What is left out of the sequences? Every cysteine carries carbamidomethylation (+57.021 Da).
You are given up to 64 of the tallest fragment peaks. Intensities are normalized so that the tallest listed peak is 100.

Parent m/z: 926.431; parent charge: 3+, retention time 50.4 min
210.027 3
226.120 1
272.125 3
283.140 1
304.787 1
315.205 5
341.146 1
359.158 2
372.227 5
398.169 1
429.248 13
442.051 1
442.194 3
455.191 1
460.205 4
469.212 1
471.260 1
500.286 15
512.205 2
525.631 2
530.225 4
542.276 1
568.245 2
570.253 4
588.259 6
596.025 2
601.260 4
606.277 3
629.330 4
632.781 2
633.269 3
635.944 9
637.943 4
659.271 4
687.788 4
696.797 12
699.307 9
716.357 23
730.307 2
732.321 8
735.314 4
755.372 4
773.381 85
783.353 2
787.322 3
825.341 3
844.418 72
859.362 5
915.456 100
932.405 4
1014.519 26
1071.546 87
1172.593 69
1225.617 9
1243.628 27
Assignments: y3 315.21, y4 372.23, y5 429.25, y6 500.29, y7 629.33, y8 716.36, y9 773.38, y10 844.42, y11 915.46, y12 1014.52, y13 1071.55, y14 1172.59, y15 1243.63, b7 606.28, b8 735.31, y9-H2O 755.37, y15-H2O 1225.62, b3-H2O 272.13, b4-H2O 359.16, b5-H2O 460.21, b7-H2O 588.26, b11-H2O 932.41, GPA internal 226.12, AGGP internal 283.14
Likeliest peptide: STTSTGAEGSAGGAEAGAAATGVAAGSEAGGPAK, probable
Modifications: none
Molecular formula: C110H181N35O49
Calculated monoisotopic mass: 2776.2747 Da
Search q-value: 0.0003
Source protein: Uncharacterized protein (CHLRE_02g142950v5, A0A2K3E421)
Residues: 32-65
Species: Chlamydomonas reinhardtii
Precursor neutral mass: 2776.271 Da
Order not shown by the fragments: S1-A7, G9-A19, P32-K34

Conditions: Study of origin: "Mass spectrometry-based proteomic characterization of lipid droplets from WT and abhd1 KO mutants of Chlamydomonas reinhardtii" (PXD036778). Organism of origin: Chlamydomonas reinhardtii. Sample details: material: isolated lipid droplets; treatment: nitrogen starvation; genotype: abhd1-2 knockout. Digestion of the proteins employed trypsin. Spectra from Q Exactive HF.